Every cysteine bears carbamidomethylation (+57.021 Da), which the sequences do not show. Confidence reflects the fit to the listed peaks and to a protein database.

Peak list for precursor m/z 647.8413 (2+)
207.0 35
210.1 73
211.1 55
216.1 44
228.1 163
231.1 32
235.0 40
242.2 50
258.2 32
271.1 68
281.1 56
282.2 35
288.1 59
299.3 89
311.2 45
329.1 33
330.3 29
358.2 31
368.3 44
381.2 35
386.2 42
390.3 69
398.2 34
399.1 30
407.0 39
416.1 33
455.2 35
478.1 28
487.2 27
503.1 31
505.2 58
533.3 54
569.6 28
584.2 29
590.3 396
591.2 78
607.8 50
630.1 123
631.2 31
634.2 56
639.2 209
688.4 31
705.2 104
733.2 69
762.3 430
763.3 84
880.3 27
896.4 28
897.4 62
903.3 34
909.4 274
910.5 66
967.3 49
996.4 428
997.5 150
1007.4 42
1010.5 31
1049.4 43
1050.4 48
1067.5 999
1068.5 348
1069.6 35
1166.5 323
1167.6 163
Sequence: KVASFGDSSQLR, 99%
Formula: C55H91N17O19
Error: +0.3 ppm
Cleavages seen: 8 of 11
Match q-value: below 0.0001
Protein match: Serine protease Do-like HtrB (htrB, Q9R9I1)
Location: 230-241
Organism: Bacillus subtilis
Precursor neutral mass: 1293.668 Da
Stretches of unproven order: G6-S8, L11-R12
Ions assigned: b2-H2O 210.1, b2 228.1, b3-H2O 281.1, y2 288.1, b3 299.3, a4 358.2, b4-H2O 368.3, b4 386.2, y3-H2O 398.2, y3 416.1, y8^2 455.2, y4 503.1, a5 505.2, b5 533.3, y5 or b6 590.3, y6 or b7 705.2, y7 762.3, y7 13C 763.3, y8 909.4, y8 13C 910.5, y9 996.4, y9 13C 997.5, b10 1007.4, y10-H2O 1049.4, y10-NH3 1050.4, y10 1067.5, y10 13C 1068.5, y11 1166.5, y11 13C 1167.6

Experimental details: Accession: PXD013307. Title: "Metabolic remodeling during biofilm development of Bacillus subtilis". Sample species: Bacillus subtilis subsp. subtilis NCIB 3610 = ATCC 6051 = DSM 10. Experimental condition: strain: NCIB 3610; material: pellicle biofilm cells; time: 32 h. Enzyme used for proteolysis: trypsin. How were the ions fragmented? By HCD. Fragment m/z values are accurate only to about 0.5.